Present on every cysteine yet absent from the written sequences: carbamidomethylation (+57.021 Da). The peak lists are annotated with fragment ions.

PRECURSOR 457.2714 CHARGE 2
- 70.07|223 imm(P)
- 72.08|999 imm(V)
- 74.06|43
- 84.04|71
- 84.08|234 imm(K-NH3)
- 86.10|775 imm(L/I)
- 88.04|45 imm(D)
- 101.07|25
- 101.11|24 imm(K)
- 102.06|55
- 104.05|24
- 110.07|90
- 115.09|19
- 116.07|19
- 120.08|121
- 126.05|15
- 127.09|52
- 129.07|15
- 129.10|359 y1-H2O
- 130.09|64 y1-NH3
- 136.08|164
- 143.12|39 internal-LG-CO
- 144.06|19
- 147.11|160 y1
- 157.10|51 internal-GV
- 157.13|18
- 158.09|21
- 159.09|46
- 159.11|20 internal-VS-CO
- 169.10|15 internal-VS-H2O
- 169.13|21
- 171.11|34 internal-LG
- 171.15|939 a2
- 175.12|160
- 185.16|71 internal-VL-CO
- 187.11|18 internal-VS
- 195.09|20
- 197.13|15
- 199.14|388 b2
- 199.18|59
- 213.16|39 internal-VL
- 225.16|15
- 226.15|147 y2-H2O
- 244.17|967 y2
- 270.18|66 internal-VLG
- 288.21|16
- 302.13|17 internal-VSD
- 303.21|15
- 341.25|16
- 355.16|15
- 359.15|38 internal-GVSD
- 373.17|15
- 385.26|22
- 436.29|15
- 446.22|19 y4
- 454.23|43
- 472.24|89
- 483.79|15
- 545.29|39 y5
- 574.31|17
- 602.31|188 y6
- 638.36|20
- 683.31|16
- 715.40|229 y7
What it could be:
  VVLGVSDPK (very strong)
Mods: none
Chemical formula: C41H72N10O13
Calculated monoisotopic mass: 912.5280 Da
Observed mass: 912.528 Da

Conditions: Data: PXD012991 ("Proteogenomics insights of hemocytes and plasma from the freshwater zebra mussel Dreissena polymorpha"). The sample analysed here came from Dreissena polymorpha. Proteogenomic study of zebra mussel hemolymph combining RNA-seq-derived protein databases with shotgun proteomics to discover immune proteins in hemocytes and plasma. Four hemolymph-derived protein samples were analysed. The proteins had been digested by trypsin. The spectra were recorded on Q Exactive.